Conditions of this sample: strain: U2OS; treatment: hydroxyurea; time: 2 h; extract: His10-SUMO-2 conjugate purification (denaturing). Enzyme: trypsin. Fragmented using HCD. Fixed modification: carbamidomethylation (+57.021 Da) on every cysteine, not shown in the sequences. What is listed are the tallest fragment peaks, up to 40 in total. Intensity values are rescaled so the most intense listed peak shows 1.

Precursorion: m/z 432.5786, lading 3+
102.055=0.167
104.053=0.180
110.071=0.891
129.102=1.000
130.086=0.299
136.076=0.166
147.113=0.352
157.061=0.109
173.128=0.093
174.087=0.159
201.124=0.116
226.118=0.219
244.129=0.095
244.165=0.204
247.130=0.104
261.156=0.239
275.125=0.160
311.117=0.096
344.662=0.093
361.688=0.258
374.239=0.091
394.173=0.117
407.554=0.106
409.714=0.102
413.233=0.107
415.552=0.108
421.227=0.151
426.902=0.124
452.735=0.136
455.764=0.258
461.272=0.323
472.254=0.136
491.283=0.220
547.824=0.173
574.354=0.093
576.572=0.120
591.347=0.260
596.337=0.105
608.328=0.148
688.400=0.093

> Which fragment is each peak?
- 147.113: y1
- 261.156: y2
- 374.239: y3
- 461.272: y4
- 574.354: y5
- 688.400: y6
- 413.233: y7++
- 491.283: y8++
- 547.824: y9++
- 608.328: b5
- 361.688: b6++
- 129.102: y1-H2O
- 130.086: y1-NH3
- 244.129: y2-NH3
- 409.714: b7-NH3++
- 174.087: a2
- 426.902: precursor-NH3+++
- 173.128: internal-SI-CO
- 201.124: internal-SI
- 110.071: H immonium

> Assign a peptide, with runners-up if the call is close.
NSIRHNLSLNK
Conf.: almost certain, 99%

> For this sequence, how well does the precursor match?
m/z calculated: 432.5775. Resulting error: +2.6 ppm.

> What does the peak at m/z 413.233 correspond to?
m/z 413.233 represents y7++, namely the last 7 residues (HNLSLNK), charge 2+.

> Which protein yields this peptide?
Forkhead box protein J3 (FOXJ3, Q9UPW0), residues 124 to 134 (shared; other genes: 3).